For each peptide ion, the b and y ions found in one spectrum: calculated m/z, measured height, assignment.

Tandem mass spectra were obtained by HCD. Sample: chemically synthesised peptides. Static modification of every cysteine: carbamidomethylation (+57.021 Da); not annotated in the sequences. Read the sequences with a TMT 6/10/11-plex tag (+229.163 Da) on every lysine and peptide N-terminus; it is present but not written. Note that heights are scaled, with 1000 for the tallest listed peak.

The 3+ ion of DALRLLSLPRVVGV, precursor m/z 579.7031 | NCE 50
118.086 : 152 y1
175.108 : 239 y2
274.176 : 22 y3
343.213 : 337 b4++
345.197 : 685 b1
370.245 : 22 y7++
399.755 : 76 b5++
416.234 : 1000 b2
456.297 : 109 b6++
499.813 : 511 b7++
529.318 : 478 b3
556.355 : 250 b8++
604.896 : 109 y11++
626.398 : 348 y6
696.956 : 54 y13++
798.503 : 22 b5
826.515 : 250 y8
911.588 : 22 b6
939.599 : 141 y9
998.620 : 54 b7
1052.683 : 98 y10
1111.704 : 33 b8
1208.784 : 22 y11

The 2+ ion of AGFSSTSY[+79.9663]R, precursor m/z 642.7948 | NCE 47
175.119 : 1000 y1
301.207 : 420 b1
358.229 : 520 b2
418.149 : 140 y2
505.181 : 120 y3
505.297 : 470 b3
592.329 : 390 b4
606.228 : 90 y4
679.361 : 210 b5
693.260 : 80 y5
867.441 : 40 b7
927.361 : 30 y7
984.382 : 70 y8

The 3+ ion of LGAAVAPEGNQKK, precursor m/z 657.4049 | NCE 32
343.254 : 440 b1
376.276 : 530 y1
400.276 : 200 b2
431.300 : 90 y3++
471.313 : 260 b3
488.321 : 100 y4++
516.832 : 680 y5++
542.350 : 360 b4
581.353 : 50 y6++
629.880 : 1000 y7++
641.418 : 540 b5
665.398 : 550 y8++
712.456 : 630 b6
714.932 : 290 y9++
733.534 : 100 y2
785.969 : 140 y11++
797.969 : 100 b12++
814.480 : 850 y12++
938.551 : 220 b8
1032.657 : 80 y5
1161.699 : 60 y6
1258.752 : 380 y7
1329.789 : 170 y8

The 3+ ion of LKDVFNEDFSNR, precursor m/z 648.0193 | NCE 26
175.119 : 80 y1
289.162 : 20 y2
343.254 : 20 b1
350.760 : 50 b2++
376.194 : 10 y3
408.273 : 770 b3++
457.807 : 180 b4++
523.262 : 500 y4
531.342 : 130 b5++
588.363 : 70 b6++
652.884 : 130 b7++
710.398 : 1000 b8++
767.332 : 30 y6
783.932 : 90 b9++
800.402 : 60 y11++
827.448 : 70 b10++
881.375 : 70 y7
884.470 : 150 b11++
914.608 : 10 b4
1028.443 : 100 y8
1127.512 : 240 y9
1242.539 : 20 y10

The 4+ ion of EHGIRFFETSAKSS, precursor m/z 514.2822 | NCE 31
106.050 : 53 y1
193.082 : 202 y2
248.639 : 32 b2++
359.213 : 21 b1
372.877 : 11 b7+++
411.743 : 11 b5++
415.891 : 117 b8+++
449.573 : 96 b9+++
463.584 : 11 y10+++
478.584 : 11 b10+++
550.340 : 255 y3
558.811 : 53 b7++
621.349 : 1000 b12+++
623.333 : 330 b8++
650.360 : 117 b13+++
673.856 : 128 b9++
717.372 : 138 b10++
752.891 : 21 b11++

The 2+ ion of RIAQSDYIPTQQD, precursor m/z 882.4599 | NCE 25
262.103 : 120 y2
386.271 : 40 b1
390.162 : 50 y3
450.759 : 40 b6++
532.290 : 40 b7++
570.393 : 30 b3
588.262 : 1000 y5
588.832 : 70 b8++
637.359 : 40 b9++
701.346 : 50 y6
751.912 : 60 b11++
815.941 : 40 b12++
864.410 : 50 y7
900.510 : 180 b6
1063.573 : 100 b7
1176.657 : 430 b8

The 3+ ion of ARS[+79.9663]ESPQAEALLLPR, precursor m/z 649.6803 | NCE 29
175.119 : 210 y1
229.158 : 40 b2++
272.172 : 250 y2
312.657 : 310 b3++
377.178 : 170 b4++
385.256 : 220 y3
420.694 : 1000 b5++
469.221 : 150 b6++
498.340 : 260 y4
533.250 : 420 b7++
554.330 : 340 y10++
568.769 : 230 b8++
633.290 : 460 b9++
668.808 : 460 b10++
682.461 : 430 y6
725.350 : 350 b11++
781.893 : 250 b12++
811.504 : 220 y7
838.435 : 140 b13++
882.541 : 330 y8
1010.599 : 60 y9
1107.652 : 720 y10
1194.684 : 140 y11

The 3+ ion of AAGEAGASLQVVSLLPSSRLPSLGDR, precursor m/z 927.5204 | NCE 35
175.119 : 1000 y1
290.146 : 21 y2
301.207 : 365 b1
347.167 : 42 y3
372.244 : 208 b2
429.266 : 94 b3
457.264 : 10 y8++
460.251 : 62 y4
500.780 : 21 y9++
558.308 : 333 b4
629.346 : 229 b5
644.336 : 240 y6
686.367 : 229 b6
705.907 : 42 y13++
749.423 : 73 y14++
757.420 : 510 y7
844.436 : 490 b8
848.491 : 52 y16++
912.521 : 104 y17++
913.521 : 115 y8
957.520 : 292 b9
969.063 : 52 y18++
1000.553 : 21 y9
1012.579 : 219 y19++
1048.097 : 62 y20++
1069.113 : 62 b20++
1076.608 : 177 y21++
1085.579 : 354 b10
1087.585 : 42 y10
1112.126 : 302 y22++
1161.155 : 31 b22++
1176.648 : 73 y23++
1184.647 : 302 b11
1205.158 : 250 y24++
1240.677 : 354 y25++
1283.716 : 125 b12
1297.722 : 62 y12
1303.721 : 604 b25++
1370.748 : 52 b13
1483.832 : 42 b14
1596.907 : 52 y15

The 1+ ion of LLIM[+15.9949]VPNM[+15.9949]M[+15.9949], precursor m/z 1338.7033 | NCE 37
166.053 : 12 y1
313.089 : 60 y2
343.254 : 470 b1
427.132 : 36 y3
456.338 : 868 b2
524.184 : 145 y4
569.422 : 1000 b3
716.458 : 807 b4
815.526 : 229 b5
1026.622 : 24 b7